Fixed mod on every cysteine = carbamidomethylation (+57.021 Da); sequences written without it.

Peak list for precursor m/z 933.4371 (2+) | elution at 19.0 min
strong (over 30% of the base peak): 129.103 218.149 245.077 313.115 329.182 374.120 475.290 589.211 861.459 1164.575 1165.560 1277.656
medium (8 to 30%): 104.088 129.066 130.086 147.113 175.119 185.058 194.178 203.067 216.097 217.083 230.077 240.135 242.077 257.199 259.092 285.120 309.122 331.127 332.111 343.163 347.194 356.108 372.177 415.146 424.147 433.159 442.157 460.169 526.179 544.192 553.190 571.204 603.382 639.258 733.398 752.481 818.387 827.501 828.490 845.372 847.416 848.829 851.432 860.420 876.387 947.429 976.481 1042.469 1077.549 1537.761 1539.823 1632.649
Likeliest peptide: AGSDEELSTDEEKKEAK
ID confidence: high, 99%
Other candidates: -
Mods: none
Molecular formula: C75H124N20O35
Explained intensity: 60%
Cleavages seen: 14 of 16
Observed mass: 1864.860 Da
Ion assignments: 129.066 -> b2, 129.103 -> y1-H2O, 130.086 -> y1-NH3, 147.113 -> y1, 203.067 -> int(SD), 216.097 -> b3, 217.083 -> int(TD), 218.149 -> y2, 245.077 -> int(DE), 257.199 -> int(KK), 259.092 -> int(EE), 313.115 -> b4-H2O, 329.182 -> y3-H2O, 331.127 -> b4, 332.111 -> int(SDE), 347.194 -> y3, 356.108 -> int(DEE-H2O), 372.177 -> int(EEL), 374.120 -> int(DEE), 433.159 -> int(STDE), 442.157 -> b5-H2O, 460.169 -> b5, 475.290 -> y4, 571.204 -> b6-H2O, 589.211 -> b6, 603.382 -> y5, 861.459 -> y7, 976.481 -> y8, 1077.549 -> y9, 1164.575 -> y10, 1277.656 -> y11

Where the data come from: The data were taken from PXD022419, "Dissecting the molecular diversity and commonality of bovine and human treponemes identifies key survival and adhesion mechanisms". The proteins had been digested by trypsin. Measured on Q Exactive.